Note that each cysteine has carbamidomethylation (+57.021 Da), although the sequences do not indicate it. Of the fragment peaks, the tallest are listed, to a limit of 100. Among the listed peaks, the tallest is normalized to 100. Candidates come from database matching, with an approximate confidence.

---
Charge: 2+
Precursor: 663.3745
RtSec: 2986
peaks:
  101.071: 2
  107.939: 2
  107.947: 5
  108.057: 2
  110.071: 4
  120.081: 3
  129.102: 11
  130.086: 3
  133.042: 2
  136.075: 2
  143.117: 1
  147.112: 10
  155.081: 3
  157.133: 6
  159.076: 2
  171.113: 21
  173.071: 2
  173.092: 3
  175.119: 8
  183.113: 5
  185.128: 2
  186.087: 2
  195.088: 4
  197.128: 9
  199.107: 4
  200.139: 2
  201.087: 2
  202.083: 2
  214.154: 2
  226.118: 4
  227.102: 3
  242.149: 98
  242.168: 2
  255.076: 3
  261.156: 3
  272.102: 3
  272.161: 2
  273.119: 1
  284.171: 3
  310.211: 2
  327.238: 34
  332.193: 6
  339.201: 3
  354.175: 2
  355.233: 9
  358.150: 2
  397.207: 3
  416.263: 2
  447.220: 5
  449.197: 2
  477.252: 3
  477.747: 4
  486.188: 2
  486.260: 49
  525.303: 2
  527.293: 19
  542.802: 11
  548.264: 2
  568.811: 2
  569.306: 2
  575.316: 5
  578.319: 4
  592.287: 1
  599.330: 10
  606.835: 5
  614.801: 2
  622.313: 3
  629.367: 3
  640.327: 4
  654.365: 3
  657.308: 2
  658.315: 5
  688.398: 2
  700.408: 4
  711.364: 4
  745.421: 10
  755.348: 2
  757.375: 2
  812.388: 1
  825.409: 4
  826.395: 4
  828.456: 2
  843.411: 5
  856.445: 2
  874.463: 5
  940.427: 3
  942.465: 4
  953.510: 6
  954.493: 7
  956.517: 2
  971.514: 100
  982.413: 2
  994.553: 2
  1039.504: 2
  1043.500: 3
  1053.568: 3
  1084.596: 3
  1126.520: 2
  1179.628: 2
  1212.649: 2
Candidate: LGALPEGLKDANK
Match confidence: near certain
Other contenders: none found
Modifications: none
Calculated monoisotopic mass: 1324.7351 Da
Backbone bonds with an ion: 12 of 12
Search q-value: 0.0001
Protein: STI1 domain-containing protein (AXG93_2953s1090, A0A176WLB3)
Position in protein: 585-597
Protein's organism: Marchantia polymorpha
Order not fixed by the main ion series: none
Annotation:
147.112 → y1
261.156 → y2
332.193 → y3
447.220 → y4
575.316 → y5
688.398 → y6
745.421 → y7
874.463 → y8
971.514 → y9
486.260 → y9(2+)
1084.596 → y10
542.802 → y10(2+)
578.319 → y11(2+)
1212.649 → y12
606.835 → y12(2+)
171.113 → b2
242.149 → b3
355.233 → b4
994.553 → b10
1179.628 → b12
129.102 → y1-H2O
130.086 → y1-NH3
856.445 → y8-H2O
953.510 → y9-H2O
954.493 → y9-NH3
477.252 → y9-H2O(2+)
477.747 → y9-NH3(2+)
143.117 → a2
214.154 → a3
327.238 → a4
654.365 → parent-H2O(2+)
157.133 → internal-AL-CO
185.128 → internal-AL
186.087 → internal-AN
199.107 → internal-PE-CO
227.102 → internal-PE
339.201 → internal-GALP
397.207 → internal-LPEG
525.303 → internal-PEGLK
640.327 → internal-PEGLKD

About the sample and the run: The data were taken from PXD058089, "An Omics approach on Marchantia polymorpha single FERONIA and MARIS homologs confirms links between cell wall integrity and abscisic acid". Sampled organism(s): Marchantia polymorpha. The sample: run type: fraction series; material: thallus with rhizoids; pooled conditions: Tak-1, Tak-2, Mpfer-1, Mpmri-1; extract: strong cation exchange fractionation; fraction: SCX fraction 7. Digestion of the proteins employed trypsin. Run on Q Exactive Plus, fragmented with HCD.